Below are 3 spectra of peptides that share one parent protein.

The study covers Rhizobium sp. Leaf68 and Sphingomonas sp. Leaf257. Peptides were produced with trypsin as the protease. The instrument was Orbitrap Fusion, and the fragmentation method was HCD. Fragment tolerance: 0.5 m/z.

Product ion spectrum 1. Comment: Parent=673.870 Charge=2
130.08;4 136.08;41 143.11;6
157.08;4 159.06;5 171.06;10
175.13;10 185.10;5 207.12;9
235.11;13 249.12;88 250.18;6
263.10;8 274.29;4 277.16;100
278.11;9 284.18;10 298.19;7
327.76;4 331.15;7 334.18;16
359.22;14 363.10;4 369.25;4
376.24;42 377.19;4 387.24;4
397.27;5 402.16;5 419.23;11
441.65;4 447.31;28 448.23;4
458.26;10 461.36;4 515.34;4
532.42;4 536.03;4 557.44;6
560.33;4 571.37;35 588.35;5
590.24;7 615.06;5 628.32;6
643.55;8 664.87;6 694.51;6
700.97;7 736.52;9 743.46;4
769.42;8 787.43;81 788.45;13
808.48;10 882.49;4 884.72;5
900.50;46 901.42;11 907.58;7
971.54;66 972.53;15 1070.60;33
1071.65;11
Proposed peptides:
  IYVAIDTPDLAR | 0.99
Matched peaks:
175.13	y1
359.22	y3
571.37	y5
787.43	y7
900.50	y8
971.54	y9
1070.60	y10
277.16	b2
376.24	b3
447.31	b4
560.33	b5
157.08	y1-H2O
769.42	y7-H2O
882.49	y8-H2O
249.12	a2
419.23	a4
532.42	a5
664.87	precursor-H2O²⁺
136.08	immonium Y
377.19	b3 13C
448.23	b4 13C
788.45	y7 13C
901.42	y8 13C
972.53	y9 13C
1071.65	y10 13C

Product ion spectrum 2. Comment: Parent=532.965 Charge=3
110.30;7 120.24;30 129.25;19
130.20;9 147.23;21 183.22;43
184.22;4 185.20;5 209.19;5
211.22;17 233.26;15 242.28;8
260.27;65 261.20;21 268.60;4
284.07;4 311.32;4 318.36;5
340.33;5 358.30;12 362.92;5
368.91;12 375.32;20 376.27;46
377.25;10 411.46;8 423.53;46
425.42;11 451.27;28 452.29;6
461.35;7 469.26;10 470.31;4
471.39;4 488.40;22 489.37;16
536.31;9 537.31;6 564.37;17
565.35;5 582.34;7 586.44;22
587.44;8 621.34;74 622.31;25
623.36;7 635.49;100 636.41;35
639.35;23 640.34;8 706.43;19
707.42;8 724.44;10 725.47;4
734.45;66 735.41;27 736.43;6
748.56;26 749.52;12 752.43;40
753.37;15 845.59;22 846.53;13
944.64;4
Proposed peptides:
  EMAHIGLPIFLDLK | 0.99
Matched peaks:
147.23	y1
260.27	y2
375.32	y3
488.40	y4
635.49	y5
318.36	y5²⁺
748.56	y6
845.59	y7
423.53	y7²⁺
734.45	y13²⁺
469.26	b4
582.34	b5
639.35	b6
752.43	b7
425.42	b8²⁺
129.25	y1-H2O
242.28	y2-H2O
358.30	y3-NH3
451.27	b4-H2O
564.37	b5-H2O
621.34	b6-H2O
944.64	b9-H2O
233.26	a2
110.30	immonium H
120.24	immonium F
452.29	b4-H2O 13C
565.35	b5-H2O 13C
622.31	b6-H2O 13C
636.41	y5 13C
640.34	b6 13C
749.52	y6 13C
753.37	b7 13C
846.53	y7 13C

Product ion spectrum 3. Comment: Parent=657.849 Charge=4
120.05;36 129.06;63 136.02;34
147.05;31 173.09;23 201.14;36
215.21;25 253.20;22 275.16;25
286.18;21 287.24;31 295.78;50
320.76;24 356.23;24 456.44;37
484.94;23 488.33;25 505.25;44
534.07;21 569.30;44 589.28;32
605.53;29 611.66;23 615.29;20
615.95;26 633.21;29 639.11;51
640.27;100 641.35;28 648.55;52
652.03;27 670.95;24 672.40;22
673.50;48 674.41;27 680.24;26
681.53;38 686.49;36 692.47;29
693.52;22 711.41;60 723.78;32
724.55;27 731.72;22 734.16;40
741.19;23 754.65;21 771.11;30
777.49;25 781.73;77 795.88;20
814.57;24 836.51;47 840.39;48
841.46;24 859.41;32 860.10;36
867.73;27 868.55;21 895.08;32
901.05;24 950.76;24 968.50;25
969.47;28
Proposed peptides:
  RLADLAAEAGVDGIVC[Carbamidomethyl]SGEEVAAVKK | 0.99
Matched peaks:
147.05	y1
275.16	y2
615.29	y6
589.28	y11²⁺
723.78	y14²⁺
781.73	y15²⁺
859.41	y17²⁺
895.08	y18²⁺
136.02	b2²⁺
569.30	b5
320.76	b6²⁺
711.41	b7
840.39	b8
456.44	b9²⁺
968.50	b10
484.94	b10²⁺
129.06	a1 or y1-H2O
356.23	y3-H2O or b7²⁺
640.27	b6 or y19³⁺
841.46	b8 13C

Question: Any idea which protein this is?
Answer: Orotidine 5'-phosphate decarboxylase (pyrF, A0ABU5LKY0, Sphingomonas sanguinis).

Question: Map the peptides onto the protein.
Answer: IYVAIDTPDLAR (5-16), EMAHIGLPIFLDLK (48-61), RLADLAAEAGVDGIVCSGEEVAAVKK (137-162).

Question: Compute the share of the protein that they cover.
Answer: 52 of 224 residues covered (23%).